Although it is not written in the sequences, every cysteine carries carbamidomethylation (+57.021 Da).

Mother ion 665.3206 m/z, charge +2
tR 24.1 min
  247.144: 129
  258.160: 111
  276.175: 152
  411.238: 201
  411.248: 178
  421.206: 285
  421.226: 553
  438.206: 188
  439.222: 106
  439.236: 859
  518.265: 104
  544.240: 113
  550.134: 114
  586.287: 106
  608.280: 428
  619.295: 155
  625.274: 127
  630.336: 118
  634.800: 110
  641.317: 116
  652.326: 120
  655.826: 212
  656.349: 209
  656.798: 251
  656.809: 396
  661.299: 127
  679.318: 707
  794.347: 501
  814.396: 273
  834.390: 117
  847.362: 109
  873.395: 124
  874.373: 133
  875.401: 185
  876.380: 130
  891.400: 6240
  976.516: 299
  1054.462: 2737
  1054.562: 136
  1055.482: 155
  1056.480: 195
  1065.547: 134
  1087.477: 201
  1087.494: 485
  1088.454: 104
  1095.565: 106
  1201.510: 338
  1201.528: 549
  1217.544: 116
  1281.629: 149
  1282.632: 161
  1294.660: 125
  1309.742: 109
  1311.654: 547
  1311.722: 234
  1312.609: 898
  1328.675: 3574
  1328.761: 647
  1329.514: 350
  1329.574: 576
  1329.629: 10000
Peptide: KFYPDANSTMR
Match probability: 0.99
Modifications: none; Calculated mass: 1328.6183 Da; Precursor mass error: +6.3 ppm; Share of listed intensity explained: 64%; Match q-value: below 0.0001
Fragment assignments: [(608.280, "y5"), (679.318, "y6 +A"), (794.347, "y7 +D"), (891.400, "y8 +P"), (1054.462, "y9 +Y"), (1201.528, "y10 +F"), (276.175, "b2 +KF"), (439.236, "b3 +Y"), (661.299, "y6-H2O"), (873.395, "y8-H2O"), (874.373, "y8-NH3"), (258.160, "b2-H2O"), (421.226, "b3-H2O"), (411.238, "a3"), (656.798, "prec-NH3 2+"), (1329.629, "prec")]

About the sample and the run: Organism(s): Chryseobacterium nematophagum. The digesting enzyme was trypsin. The instrument was timsTOF HT.